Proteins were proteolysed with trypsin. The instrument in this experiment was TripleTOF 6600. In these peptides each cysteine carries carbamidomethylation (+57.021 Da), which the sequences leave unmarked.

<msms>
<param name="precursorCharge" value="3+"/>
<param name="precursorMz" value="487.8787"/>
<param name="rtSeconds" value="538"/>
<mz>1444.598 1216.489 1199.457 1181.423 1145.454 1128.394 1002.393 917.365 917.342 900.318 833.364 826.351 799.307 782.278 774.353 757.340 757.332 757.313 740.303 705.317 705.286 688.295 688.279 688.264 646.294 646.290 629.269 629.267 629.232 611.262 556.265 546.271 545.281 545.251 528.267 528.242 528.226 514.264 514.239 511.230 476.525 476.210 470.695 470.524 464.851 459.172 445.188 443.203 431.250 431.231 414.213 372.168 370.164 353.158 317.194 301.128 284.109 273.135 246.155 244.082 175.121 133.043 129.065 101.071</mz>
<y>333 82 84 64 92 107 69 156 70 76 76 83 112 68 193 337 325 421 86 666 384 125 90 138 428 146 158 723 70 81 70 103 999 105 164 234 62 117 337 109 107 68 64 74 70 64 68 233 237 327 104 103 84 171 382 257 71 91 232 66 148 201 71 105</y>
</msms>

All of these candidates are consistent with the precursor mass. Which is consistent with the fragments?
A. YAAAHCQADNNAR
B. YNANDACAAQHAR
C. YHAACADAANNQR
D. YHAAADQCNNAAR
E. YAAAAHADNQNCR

D
The number of matched b and y ions is 4 for A, 3 for B, 4 for C, 17 for D and 2 for E.

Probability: 99%
Assigned peaks:
175.121 y1 +R
246.155 y2 +A
317.194 y3 +A
431.231 y4 +N
545.281 y5 +N
705.317 y6 +C
353.158 y6 2+
833.364 y7 +Q
301.128 b2 +YH
372.168 b3 +A
443.203 b4 +A
514.239 b5 +A
629.267 b6 +D
757.332 b7 +Q
917.365 b8 +C
1145.454 b10 +NN
1216.489 b11 +A
414.213 y4-NH3
528.242 y5-NH3
688.279 y6-NH3
1002.393 y9-NH3
611.262 b6-H2O
740.303 b7-NH3
370.164 b7-H2O 2+
900.318 b8-NH3
1128.394 b10-NH3
1199.457 b11-NH3
273.135 a2
101.071 imm(Q)
133.043 imm(C(cam))